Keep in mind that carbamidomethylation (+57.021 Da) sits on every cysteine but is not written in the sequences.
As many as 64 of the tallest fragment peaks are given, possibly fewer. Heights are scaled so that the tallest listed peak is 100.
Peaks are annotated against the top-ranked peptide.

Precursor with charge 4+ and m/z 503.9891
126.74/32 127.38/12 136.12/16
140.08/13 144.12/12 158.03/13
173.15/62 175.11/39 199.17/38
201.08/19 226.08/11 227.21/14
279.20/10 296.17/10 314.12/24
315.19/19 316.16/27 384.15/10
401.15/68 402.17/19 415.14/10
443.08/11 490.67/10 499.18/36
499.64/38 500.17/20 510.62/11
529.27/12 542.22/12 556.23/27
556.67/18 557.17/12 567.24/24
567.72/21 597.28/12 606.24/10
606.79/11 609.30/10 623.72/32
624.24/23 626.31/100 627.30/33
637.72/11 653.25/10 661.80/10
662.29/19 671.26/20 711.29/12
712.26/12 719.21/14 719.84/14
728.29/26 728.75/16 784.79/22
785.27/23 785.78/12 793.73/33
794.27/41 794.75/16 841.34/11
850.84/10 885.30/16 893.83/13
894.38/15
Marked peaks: 175.11 -> y1+; 401.15 -> y3+; 529.27 -> y4+; 626.31 -> y5+; 606.24 -> y10++; 728.29 -> y12++; 794.27 -> y13++; 893.83 -> y15++; 227.21 -> b2+; 314.12 -> b3+; 556.23 -> b10++; 637.72 -> b11++; 384.15 -> y3-NH3+; 609.30 -> y5-NH3+; 296.17 -> b3-H2O+; 199.17 -> a2+; 499.64 -> precursor-H2O++++; 136.12 -> imm. Y; 402.17 -> y3+ 13C; 627.30 -> y5+ 13C
Leading candidate: ILSLMDEVDGYIPQPER, carrying a calcium ion in place of two protons (+37.947 Da) at an undetermined site - fairly high, 90%
Source protein: Elongation factor Tu (tuf, Q118Z2); Location: 199-215; Protein's organism: Trichodesmium erythraeum; Neutral mass: 2011.927 Da

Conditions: Species sampled: Trichodesmium erythraeum IMS101. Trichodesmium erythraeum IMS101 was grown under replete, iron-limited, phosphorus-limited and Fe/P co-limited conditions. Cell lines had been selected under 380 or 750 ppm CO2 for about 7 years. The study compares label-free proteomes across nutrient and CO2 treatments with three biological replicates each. Recorded for this sample: strain: IMS101. Protein digestion was performed with trypsin. The instrument was Orbitrap Fusion. Expect fragment mass errors of up to 0.5 m/z.